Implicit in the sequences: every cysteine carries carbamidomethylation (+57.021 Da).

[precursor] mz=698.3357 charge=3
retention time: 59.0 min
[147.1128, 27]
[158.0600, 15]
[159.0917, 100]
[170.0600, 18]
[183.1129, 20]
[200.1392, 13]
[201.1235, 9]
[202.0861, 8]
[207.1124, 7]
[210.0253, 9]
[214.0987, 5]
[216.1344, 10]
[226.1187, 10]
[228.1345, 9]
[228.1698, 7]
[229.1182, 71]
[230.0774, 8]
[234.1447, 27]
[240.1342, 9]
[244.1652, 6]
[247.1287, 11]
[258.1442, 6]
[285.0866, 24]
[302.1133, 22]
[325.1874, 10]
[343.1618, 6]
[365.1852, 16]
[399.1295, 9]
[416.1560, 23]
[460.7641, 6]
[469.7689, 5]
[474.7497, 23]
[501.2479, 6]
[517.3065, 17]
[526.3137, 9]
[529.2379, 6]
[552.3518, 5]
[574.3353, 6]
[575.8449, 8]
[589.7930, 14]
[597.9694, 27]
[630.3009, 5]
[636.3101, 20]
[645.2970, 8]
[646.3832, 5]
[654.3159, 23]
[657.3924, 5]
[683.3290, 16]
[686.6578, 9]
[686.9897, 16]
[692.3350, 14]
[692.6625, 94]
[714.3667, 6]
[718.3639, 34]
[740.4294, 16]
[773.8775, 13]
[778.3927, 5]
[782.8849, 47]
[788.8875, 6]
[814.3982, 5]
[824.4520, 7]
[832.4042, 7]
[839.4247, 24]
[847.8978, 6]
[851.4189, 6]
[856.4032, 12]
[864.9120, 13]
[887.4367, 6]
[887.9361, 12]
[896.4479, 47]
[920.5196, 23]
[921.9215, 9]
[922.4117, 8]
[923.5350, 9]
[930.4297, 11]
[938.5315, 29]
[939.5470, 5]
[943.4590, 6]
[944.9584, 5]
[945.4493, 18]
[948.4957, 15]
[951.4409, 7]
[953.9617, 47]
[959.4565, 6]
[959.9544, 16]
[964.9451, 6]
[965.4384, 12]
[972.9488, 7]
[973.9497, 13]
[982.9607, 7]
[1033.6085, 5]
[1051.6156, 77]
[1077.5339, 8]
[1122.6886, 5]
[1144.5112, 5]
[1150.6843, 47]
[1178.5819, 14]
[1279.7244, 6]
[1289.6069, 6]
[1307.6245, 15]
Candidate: WDNLEKETEGLRQEMSK, confident, 99%
Molecular formula: C88H141N25O32S | Calculated mass: 2091.9895 Da | Precursor error: -2.0 ppm | Explained intensity: 57% | Source protein: Apolipoprotein A-I (APOA1, P02647) | Position in protein: 96-112 | Observed mass: 2091.985 Da | Stretches of unproven order: G10-L11, R12-E14
Marked peaks:
159.09 imm. W
692.66 precursor-NH3+++
782.88 y13++
953.96 y16++
896.45 y15++
718.36 y12++
147.11 y1
597.97 y15+++
234.14 y2
839.42 y14++
474.75 y8++
416.16 b3
654.32 y11++
302.11 b2
636.31 y16+++
945.45 y16-NH3++
365.19 y3
1307.62 y11
948.50 y8
1178.58 y10
692.34 precursor-H2O+++
589.79 y10++
773.88 y13-H2O++
973.95 b16++
200.14 int. NL-CO
864.91 b14++
887.94 y15-NH3++
965.44 b16-NH3++
856.40 b14-NH3++
930.43 b15++
216.13 y2-H2O
228.13 int. NL
399.13 b3-NH3
240.13 int. EK-H2O
921.92 b15-NH3++
1077.53 y9
230.08 int. DN
887.44 y15-H2O++
529.24 b4
501.25 a4
1289.61 y11-H2O
258.14 int. EK
343.16 int. DNL
964.95 b16-H2O++
778.39 y6
944.96 y16-H2O++

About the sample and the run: Organism of origin: Homo sapiens. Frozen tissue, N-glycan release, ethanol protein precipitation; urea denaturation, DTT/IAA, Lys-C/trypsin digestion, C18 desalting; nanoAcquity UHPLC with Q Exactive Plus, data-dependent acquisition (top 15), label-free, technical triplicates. Note that fragmentation was by HCD.